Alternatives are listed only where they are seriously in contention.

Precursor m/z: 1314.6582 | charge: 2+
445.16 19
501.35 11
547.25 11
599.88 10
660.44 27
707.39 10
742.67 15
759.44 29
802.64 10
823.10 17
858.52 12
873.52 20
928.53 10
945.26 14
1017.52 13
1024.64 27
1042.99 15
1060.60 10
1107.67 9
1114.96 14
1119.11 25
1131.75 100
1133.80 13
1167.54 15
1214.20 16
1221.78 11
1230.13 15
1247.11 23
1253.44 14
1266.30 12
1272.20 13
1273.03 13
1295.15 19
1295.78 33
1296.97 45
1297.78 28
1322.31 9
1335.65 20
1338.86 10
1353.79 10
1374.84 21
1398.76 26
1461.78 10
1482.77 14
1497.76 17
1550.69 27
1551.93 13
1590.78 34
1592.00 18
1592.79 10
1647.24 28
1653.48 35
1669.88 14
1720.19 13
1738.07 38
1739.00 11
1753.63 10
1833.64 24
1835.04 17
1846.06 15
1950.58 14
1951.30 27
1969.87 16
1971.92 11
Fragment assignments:
- 547.25: y5
- 660.44: y6
- 759.44: y7
- 858.52: y8
- 873.52: b8-H2O
- 1060.60: y10
- 1131.75: y11
- 1167.54: b10
- 1374.84: y14
- 1398.76: b13
- 1461.78: y15
- 1497.76: b14
- 1550.69: b15-H2O
- 1590.78: y16
- 1669.88: b16
- 1738.07: y17
- 1739.00: y17 isotope
Call: FADVTDLEFESGSVATTVVLTVDGR
Assignment confidence: 99%
Molecular formula: C115H182N28O42 | Bonds covered: 12 of 24 | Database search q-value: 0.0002 | Precursor neutral mass: 2627.302 Da | Order not fixed by the main ion series: F1-E8, G12-S13, T21-R25

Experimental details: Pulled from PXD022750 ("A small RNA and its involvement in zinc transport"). Source organism: Haloferax volcanii. Sample details: strain: H66; genotype: wild type; material: cells; extract: cytosolic fraction; medium: Hv-Ca medium with uracil; time: exponential phase (OD650 0.6-0.74). Protease for the digest: trypsin. Tandem mass spectra were obtained on LTQ Orbitrap Velos by means of CID fragmentation. The fragment scans are low resolution (about ±0.5 m/z).